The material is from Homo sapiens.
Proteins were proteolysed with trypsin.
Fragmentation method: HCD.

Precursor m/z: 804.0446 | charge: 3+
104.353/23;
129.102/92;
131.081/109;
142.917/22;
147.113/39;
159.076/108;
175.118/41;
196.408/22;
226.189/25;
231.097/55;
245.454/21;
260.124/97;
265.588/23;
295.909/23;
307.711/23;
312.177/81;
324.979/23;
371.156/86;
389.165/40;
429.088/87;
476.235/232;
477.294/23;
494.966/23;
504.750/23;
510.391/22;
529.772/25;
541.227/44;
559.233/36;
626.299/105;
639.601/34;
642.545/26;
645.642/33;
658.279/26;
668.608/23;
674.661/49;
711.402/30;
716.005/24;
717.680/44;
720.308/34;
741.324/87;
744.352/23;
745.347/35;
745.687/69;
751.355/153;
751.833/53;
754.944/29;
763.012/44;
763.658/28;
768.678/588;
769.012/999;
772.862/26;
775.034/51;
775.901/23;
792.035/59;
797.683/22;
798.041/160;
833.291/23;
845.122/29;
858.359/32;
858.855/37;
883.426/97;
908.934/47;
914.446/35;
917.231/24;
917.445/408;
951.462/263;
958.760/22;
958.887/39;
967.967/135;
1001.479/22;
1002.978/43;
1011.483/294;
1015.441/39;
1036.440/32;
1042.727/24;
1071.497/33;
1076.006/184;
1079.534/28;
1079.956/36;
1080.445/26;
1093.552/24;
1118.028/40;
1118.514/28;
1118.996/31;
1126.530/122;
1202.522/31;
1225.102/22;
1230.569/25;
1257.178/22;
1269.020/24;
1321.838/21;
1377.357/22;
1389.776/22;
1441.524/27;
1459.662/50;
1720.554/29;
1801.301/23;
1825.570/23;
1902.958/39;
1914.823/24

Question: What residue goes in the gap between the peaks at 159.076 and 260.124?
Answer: The distance between the peaks is 101.048, which fits the residue mass of threonine (T), 101.048.

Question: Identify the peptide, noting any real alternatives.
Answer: SATESTPGERGEEKPLDGQEHR, confident, 99%

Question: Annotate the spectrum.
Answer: 131.08 (a2) | 159.08 (b2) | 175.12 (y1) | 231.10 (internal TE) | 260.12 (b3) | 312.18 (y2) | 371.16 (b4-H2O) | 389.17 (b4) | 476.24 (y8++) | 559.23 (b6-H2O) | 626.30 (y5) | 741.32 (y6) | 751.36 (y20+++) | 775.03 (y21+++) | 798.04 (precursor-H2O+++) | 908.93 (y16-NH3++) | 917.45 (y16++) | 951.46 (y8) | 967.97 (y17++) | 1002.98 (y18-NH3++) | 1011.48 (y18++) | 1076.01 (y19++) | 1118.51 (b21++) | 1126.53 (y20++) | 1202.52 (b12) | 1459.66 (b14)